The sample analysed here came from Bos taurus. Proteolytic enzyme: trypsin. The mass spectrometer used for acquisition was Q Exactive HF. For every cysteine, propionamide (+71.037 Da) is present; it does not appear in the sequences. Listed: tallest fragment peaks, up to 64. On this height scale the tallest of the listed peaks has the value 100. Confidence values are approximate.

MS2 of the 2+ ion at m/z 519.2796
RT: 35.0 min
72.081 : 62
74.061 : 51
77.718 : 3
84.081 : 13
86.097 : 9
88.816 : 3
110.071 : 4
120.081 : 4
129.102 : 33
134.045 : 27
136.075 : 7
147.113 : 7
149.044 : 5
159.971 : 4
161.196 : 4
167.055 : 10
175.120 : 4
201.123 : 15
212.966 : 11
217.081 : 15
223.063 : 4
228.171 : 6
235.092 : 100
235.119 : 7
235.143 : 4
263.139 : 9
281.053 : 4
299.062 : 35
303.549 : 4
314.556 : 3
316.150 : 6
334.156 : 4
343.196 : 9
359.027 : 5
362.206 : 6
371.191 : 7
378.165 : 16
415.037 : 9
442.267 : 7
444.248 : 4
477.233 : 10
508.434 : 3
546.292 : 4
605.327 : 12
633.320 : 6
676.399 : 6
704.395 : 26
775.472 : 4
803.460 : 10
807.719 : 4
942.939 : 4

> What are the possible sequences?
VKDVYVVTD
Confidence in the match: 99%

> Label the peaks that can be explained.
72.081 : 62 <imm V>
74.061 : 51 <imm T>
77.718 : 3 <unknown>
84.081 : 13 <imm K-NH3>
86.097 : 9 <unknown>
88.816 : 3 <unknown>
110.071 : 4 <unknown>
120.081 : 4 <unknown>
129.102 : 33 <unknown>
134.045 : 27 <y1>
136.075 : 7 <imm Y>
147.113 : 7 <unknown>
149.044 : 5 <unknown>
159.971 : 4 <unknown>
161.196 : 4 <unknown>
167.055 : 10 <unknown>
175.120 : 4 <unknown>
201.123 : 15 <internal VT>
212.966 : 11 <unknown>
217.081 : 15 <y2-H2O>
223.063 : 4 <unknown>
228.171 : 6 <b2>
235.092 : 100 <y2>
235.119 : 7 <unknown>
235.143 : 4 <internal VY-CO>
263.139 : 9 <internal VY>
281.053 : 4 <unknown>
299.062 : 35 <unknown>
303.549 : 4 <unknown>
314.556 : 3 <unknown>
316.150 : 6 <y3-H2O>
334.156 : 4 <y3>
343.196 : 9 <b3>
359.027 : 5 <unknown>
362.206 : 6 <internal VYV>
371.191 : 7 <unknown>
378.165 : 16 <internal DVY>
415.037 : 9 <unknown>
442.267 : 7 <b4>
444.248 : 4 <b8-NH3++>
477.233 : 10 <internal DVYV>
508.434 : 3 <unknown>
546.292 : 4 <unknown>
605.327 : 12 <b5>
633.320 : 6 <unknown>
676.399 : 6 <a6>
704.395 : 26 <b6>
775.472 : 4 <a7>
803.460 : 10 <b7>
807.719 : 4 <unknown>
942.939 : 4 <unknown>

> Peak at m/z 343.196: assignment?
The peak at m/z 343.196 is the ion b3, which here means the first 3 residues (VKD), charge 1+.

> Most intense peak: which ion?
The annotation at m/z 235.092 is y2, which stands for the last 2 residues (TD), charge 1+.

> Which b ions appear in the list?
b2, b3, b4, b5, b6 and b7.

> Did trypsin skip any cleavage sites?
Missed cleavage count: 1; located after K2.